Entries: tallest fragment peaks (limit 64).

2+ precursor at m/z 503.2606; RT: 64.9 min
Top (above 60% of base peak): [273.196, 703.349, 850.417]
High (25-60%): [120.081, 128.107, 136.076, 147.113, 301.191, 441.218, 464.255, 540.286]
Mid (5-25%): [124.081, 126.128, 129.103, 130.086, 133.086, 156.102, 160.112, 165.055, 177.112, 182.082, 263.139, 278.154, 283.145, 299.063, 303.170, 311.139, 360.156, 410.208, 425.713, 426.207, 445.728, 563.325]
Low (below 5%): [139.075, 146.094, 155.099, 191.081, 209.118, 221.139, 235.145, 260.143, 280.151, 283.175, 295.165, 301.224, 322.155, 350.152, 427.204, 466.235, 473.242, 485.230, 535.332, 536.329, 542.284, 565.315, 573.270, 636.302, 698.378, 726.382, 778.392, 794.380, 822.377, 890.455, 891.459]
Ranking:
  [Acetyl]-IFYVYMK, 99%
Modified residues: acetylation on the N-terminus | Calculated monoisotopic mass: 1004.5041 Da | Cleavages seen: 6 of 6 | Organism: Homo sapiens | Measured neutral mass: 1004.507 Da | Stretches of unproven order: none
Labelled peaks:
- Imm-F, 120.08
- a1+, 128.11
- y1-H2O+, 129.10
- y1-NH3+, 130.09
- Imm-Y, 136.08
- y1+, 147.11
- b1+, 156.10
- internal YV-CO, 235.15
- y2-H2O+, 260.14
- internal YV, 263.14
- y2+, 278.15
- internal FY-CO, 283.15
- b2+, 303.17
- internal FY, 311.14
- internal FYV, 410.21
- y6++, 425.71
- y3+, 441.22
- b3+, 466.24
- y4+, 540.29
- internal FYVY, 573.27
- y5+, 703.35
- y6+, 850.42

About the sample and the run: Sample origin: Homo sapiens. The protease here was trypsin. The fragments were produced by HCD.